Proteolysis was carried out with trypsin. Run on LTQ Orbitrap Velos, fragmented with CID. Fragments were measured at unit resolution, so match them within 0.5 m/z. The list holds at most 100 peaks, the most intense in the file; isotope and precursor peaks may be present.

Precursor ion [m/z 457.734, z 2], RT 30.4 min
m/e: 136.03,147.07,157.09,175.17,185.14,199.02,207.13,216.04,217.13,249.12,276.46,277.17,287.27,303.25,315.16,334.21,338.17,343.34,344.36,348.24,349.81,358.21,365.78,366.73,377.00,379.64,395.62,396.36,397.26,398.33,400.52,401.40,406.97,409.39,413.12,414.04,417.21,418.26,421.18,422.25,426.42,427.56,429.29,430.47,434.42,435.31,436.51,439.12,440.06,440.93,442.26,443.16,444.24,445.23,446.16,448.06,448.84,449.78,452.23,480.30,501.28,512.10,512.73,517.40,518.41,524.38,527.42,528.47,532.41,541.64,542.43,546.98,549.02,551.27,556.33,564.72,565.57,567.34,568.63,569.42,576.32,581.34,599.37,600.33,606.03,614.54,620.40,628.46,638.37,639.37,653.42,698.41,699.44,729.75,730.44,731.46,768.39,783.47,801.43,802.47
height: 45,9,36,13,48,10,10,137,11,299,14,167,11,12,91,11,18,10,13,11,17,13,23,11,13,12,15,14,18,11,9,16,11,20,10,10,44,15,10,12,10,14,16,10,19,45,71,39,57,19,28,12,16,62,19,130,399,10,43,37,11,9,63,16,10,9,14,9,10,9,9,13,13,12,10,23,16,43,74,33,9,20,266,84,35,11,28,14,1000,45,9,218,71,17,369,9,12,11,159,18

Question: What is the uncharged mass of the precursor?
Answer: 913.453 Da, which is the difference m/z − 1.00728 multiplied by 2.

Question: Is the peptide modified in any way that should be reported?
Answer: No reportable modification.

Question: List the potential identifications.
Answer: IYGTAFDK
Probability correct: 99%

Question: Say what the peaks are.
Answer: 136.03 -> Imm-Y | 249.12 -> a2 | 277.17 -> b2 | 417.21 -> b4-H2O | 418.26 -> b4-H2O iso1 | 435.31 -> b4 | 448.84 -> p-H2O++ | 480.30 -> y4 | 581.34 -> y5 | 620.40 -> y6-H2O | 638.37 -> y6 | 639.37 -> y6 iso1 | 801.43 -> y7 | 802.47 -> y7 iso1

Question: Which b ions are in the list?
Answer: b2 and b4.